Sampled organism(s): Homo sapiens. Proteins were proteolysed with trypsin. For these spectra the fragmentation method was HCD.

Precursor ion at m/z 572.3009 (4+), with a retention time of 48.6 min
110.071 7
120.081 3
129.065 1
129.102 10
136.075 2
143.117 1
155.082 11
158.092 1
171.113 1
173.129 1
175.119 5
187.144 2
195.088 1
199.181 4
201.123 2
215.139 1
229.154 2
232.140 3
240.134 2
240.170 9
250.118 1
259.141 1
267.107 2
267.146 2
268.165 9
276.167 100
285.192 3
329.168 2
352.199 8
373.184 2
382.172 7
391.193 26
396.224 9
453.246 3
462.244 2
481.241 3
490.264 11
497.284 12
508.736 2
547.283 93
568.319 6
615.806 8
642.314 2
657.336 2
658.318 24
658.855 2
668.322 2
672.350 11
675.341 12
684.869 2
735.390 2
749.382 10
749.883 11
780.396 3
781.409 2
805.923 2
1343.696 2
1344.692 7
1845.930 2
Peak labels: {"276.167": "y2", "547.283": "y5", "391.193": "y3", "658.318": "y6-NH3", "675.341": "y6", "490.264": "y4", "749.883": "b13²⁺+i", "672.350": "b11²⁺", "155.082": "int. PG", "749.382": "b13²⁺", "396.224": "int. PGLQ", "268.165": "int. GIP", "352.199": "b3", "615.806": "b10²⁺", "1344.692": "b11+i", "110.071": "imm. H", "175.119": "y1", "780.396": "b6", "481.241": "b4", "453.246": "a4", "187.144": "a2", "329.168": "y6-H2O²⁺", "1343.696": "b11", "805.923": "b14²⁺", "373.184": "y3-H2O", "657.336": "y6-H2O", "267.107": "int. HE", "158.092": "y1-NH3", "215.139": "b2", "259.141": "y2-NH3", "171.113": "int. GI", "143.117": "int. GI-CO", "195.088": "int. HG"}
What it could be:
1. TLHEWLQQHGIPGLQGVDTR via the M+1 peak | fairly confident, 90%
Modifications: none
Molecular formula: C101H157N31O30
Theoretical neutral mass: 2284.1713 Da
Protein's organism: Homo sapiens
Residues whose order the peaks leave open: T1-L2, W5-L6, Q7-G10, P12-G13